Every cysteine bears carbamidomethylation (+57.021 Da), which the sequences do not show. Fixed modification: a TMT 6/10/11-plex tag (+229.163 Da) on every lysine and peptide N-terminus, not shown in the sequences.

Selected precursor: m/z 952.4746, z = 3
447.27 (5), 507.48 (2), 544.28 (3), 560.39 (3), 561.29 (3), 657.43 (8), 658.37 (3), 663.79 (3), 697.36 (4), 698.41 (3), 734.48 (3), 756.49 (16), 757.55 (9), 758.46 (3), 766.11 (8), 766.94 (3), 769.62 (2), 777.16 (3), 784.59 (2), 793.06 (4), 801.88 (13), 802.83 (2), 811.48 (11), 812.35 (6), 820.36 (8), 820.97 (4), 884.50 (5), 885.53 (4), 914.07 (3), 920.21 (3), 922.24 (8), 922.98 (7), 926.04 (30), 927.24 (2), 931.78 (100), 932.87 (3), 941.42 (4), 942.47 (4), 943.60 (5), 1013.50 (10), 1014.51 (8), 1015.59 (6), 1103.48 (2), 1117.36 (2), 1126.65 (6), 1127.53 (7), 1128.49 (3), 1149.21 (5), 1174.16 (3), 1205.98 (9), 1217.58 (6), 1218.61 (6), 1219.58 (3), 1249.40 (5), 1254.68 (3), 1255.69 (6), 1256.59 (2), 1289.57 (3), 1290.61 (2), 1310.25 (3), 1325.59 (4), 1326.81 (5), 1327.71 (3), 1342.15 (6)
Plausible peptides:
1. ENALVQM(ox)ADANQAQLAMNHLSGQR - secure, 99%
Modified residues: oxidation on M7
Chemical formula: C114[13C]4H196N37[15N]O40S2
Error: +0.1 ppm
Bonds covered: 14 of 23
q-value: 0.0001
Neutral mass: 2854.402 Da
Annotated peaks:
447.27: y4
544.28: b3
560.39: y5
657.43: b4
658.37: b4 M+1
697.36: y6
756.49: b5
757.55: b5 M+1
784.59: y14^2
801.88: b13^2
811.48: y7
812.35: y7 M+1
820.36: y15^2
884.50: b6
942.47: y8
1013.50: y9
1126.65: y10
1217.58: b9
1254.68: y11

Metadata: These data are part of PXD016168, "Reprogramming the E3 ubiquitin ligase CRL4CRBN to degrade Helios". Sample origin: Homo sapiens. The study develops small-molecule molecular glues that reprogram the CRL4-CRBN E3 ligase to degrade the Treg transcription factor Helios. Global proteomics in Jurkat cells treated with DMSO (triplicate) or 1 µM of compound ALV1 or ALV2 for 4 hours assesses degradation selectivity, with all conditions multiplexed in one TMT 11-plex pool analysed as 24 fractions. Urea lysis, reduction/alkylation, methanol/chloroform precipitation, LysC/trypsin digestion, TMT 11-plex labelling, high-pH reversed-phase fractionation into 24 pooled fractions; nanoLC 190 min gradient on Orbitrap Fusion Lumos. Conditions of this sample: run type: fraction series; strain: Jurkat; material: cells; health: T-cell acute lymphoblastic leukemia cell line; time: 4 hours; tmt channels: vehicle (DMSO) x3, ALV1 1 µM, ALV2 1 µM; fraction: 3. The protease used was trypsin. Mass spectrometer Orbitrap Fusion Lumos, fragmentation CID. Expect fragment mass errors of up to 0.5 m/z.